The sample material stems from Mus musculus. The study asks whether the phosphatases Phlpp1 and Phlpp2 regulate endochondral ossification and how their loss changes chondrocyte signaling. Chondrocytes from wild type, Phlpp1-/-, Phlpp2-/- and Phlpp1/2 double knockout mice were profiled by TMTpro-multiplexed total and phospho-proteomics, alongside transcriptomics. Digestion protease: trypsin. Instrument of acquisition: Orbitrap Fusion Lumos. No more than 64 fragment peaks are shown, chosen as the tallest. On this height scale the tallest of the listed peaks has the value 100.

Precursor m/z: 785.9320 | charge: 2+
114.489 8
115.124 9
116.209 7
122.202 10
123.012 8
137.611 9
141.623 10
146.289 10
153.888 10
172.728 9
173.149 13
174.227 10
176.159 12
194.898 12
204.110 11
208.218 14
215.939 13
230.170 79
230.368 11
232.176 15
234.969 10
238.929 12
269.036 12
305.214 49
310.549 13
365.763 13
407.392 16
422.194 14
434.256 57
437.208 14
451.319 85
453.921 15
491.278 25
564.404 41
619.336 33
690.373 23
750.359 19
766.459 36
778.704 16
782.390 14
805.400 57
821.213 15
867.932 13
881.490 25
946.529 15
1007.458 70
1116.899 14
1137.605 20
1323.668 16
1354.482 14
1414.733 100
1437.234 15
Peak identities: [(451.319, "y1"), (564.404, "y2"), (766.459, "y4"), (881.490, "y5"), (1137.605, "y8"), (434.256, "b1"), (491.278, "b2"), (619.336, "b3"), (690.373, "b4"), (805.400, "b5"), (1007.458, "b7"), (305.214, "cleaved tag")]
Likeliest peptide: [+304.2071]-EGQADSDLK[+304.2071]
ID confidence: 99%
PTMs: a TMTpro tag on the N-terminus and a TMTpro tag on K9
Monoisotopic mass: 1569.8495 Da
Precursor mass error: -0.1 ppm
Matched intensity: 45%
Bond coverage: 7 of 8
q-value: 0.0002
Protein: Probable ATP-dependent RNA helicase DDX27 (Ddx27, Q921N6)
Position in protein: 113-121
Taxon: Mus musculus